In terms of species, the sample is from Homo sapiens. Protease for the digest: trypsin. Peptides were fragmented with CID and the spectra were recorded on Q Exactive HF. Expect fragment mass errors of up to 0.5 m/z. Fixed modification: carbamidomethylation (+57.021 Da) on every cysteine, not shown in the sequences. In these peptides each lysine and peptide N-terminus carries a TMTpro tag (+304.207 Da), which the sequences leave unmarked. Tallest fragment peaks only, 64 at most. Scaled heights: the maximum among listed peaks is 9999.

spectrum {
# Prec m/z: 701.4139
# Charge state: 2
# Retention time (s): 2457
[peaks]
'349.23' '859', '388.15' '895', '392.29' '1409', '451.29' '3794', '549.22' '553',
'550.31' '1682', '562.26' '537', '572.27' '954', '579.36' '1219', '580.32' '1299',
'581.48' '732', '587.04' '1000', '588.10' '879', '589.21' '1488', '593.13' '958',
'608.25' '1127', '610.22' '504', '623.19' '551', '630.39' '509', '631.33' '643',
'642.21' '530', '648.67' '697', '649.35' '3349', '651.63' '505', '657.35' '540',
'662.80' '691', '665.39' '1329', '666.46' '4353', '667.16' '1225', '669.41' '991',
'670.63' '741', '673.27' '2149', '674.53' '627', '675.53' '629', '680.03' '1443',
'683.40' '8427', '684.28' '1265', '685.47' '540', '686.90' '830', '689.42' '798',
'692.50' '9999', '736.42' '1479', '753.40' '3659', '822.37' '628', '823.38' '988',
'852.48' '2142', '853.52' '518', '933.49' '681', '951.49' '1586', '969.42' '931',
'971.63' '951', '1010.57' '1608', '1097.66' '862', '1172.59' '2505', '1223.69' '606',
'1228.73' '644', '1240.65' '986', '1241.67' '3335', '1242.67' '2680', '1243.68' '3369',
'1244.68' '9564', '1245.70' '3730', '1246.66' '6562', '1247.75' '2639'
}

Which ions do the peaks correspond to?
451.29 y1; 579.36 y2; 666.46 y3; 753.40 y4; 852.48 y5; 1010.57 y7; 392.29 b1; 550.31 b3; 649.35 b4; 736.42 b5; 823.38 b6; 951.49 b7; 562.26 y2-NH3; 631.33 b4-H2O; 933.49 b7-H2O; 692.50 prec-H2O++; 853.52 y5 iso1

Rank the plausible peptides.
SGTVSSQK
How sure: secure

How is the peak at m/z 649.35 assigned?
The peak at m/z 649.35 is assigned to b4, which represents the first 4 residues (SGTV), charge 1+.

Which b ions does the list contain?
b1, b3, b4, b5, b6 and b7.

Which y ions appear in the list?
y1, y2, y3, y4, y5 and y7.